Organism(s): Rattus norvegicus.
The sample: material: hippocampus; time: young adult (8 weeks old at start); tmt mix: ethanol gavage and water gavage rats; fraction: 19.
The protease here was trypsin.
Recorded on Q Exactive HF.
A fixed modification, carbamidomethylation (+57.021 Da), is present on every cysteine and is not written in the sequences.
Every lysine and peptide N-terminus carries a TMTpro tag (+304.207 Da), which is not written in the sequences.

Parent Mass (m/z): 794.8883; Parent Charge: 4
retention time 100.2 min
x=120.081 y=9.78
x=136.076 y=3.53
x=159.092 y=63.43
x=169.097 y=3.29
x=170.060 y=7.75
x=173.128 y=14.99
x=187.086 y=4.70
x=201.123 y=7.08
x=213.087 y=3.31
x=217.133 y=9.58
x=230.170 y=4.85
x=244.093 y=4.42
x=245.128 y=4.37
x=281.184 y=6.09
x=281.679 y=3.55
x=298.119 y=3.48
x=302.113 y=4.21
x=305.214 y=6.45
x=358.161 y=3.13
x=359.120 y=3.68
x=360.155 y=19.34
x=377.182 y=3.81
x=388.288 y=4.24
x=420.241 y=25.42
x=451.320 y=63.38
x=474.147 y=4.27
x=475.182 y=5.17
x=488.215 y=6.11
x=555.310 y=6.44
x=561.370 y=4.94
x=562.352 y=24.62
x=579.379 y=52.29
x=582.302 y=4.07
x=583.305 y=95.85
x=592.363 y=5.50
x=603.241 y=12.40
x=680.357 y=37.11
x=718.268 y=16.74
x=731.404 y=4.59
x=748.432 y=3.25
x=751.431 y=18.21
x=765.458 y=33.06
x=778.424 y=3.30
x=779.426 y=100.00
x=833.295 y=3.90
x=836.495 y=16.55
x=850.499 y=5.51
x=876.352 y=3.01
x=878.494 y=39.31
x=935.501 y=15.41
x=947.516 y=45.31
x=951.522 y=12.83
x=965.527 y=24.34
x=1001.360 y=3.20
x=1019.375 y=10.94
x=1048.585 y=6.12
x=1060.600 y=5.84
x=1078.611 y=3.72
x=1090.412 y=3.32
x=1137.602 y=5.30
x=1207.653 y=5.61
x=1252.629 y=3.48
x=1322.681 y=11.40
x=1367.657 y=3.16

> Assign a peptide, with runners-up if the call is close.
1. DYPVVSIEDPFDQDDWDAWQK: 99%

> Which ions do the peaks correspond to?
* 120.08 = F immonium
* 136.08 = Y immonium
* 159.09 = W immonium
* 173.13 = internal-SI-CO
* 201.12 = internal-SI
* 213.09 = internal-DP
* 217.13 = internal-PF-CO
* 244.09 = internal-DQ
* 245.13 = internal-PF
* 281.68 = y2-NH3++
* 302.11 = internal-DW
* 305.21 = whole tag
* 358.16 = internal-IED
* 359.12 = internal-DQD
* 360.16 = internal-DPF
* 420.24 = b1+
* 451.32 = y1+
* 474.15 = internal-DQDD
* 475.18 = internal-DPFD
* 488.22 = internal-PFDQ
* 555.31 = a2+
* 561.37 = y2-H2O+
* 562.35 = y2-NH3+
* 579.38 = y2+
* 583.31 = b2+
* 603.24 = internal-PFDQD
* 680.36 = b3+
* 718.27 = internal-PFDQDD
* 748.43 = y3-NH3+
* 751.43 = a4+
* 765.46 = y3+
* 779.43 = b4+
* 836.50 = y4+
* 850.50 = a5+
* 878.49 = b5+
* 947.52 = b6-H2O+
* 951.52 = y5+
* 965.53 = b6+
* 1060.60 = b7-H2O+
* 1078.61 = b7+
* 1137.60 = y6+
* 1207.65 = b8+
* 1252.63 = y7+
* 1322.68 = b9+
* 1367.66 = y8+

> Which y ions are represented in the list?
y1, y2, y3, y4, y5, y6, y7 and y8.